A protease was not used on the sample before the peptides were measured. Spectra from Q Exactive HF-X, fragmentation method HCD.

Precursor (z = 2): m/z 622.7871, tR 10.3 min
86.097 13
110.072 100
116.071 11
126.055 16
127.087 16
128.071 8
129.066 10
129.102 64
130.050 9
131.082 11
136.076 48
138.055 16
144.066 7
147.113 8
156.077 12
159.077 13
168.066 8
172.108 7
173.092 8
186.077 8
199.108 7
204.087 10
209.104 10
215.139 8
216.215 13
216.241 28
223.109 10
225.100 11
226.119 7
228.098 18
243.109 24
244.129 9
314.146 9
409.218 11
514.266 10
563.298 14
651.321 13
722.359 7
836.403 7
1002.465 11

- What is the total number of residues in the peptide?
  Peptide length = 12 residues.

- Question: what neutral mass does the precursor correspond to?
  First m/z − 1.00728, then × 2: 1243.560 Da.

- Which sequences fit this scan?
  ASSYNAHSIAHS [99%]

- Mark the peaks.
  86.097 immonium L/I | 110.072 immonium H | 131.082 a2 | 136.076 immonium Y | 159.077 b2 | 209.104 int. AH | 225.100 y2-H2O | 228.098 b3-H2O | 243.109 y2 | 314.146 y3 | 409.218 y4-H2O | 514.266 y5 | 651.321 y6 | 722.359 y7 | 836.403 y8 | 1002.465 b10

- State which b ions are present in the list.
  b2 and b10.

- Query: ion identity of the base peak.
  m/z 110.072 is immonium H: the immonium ion of histidine.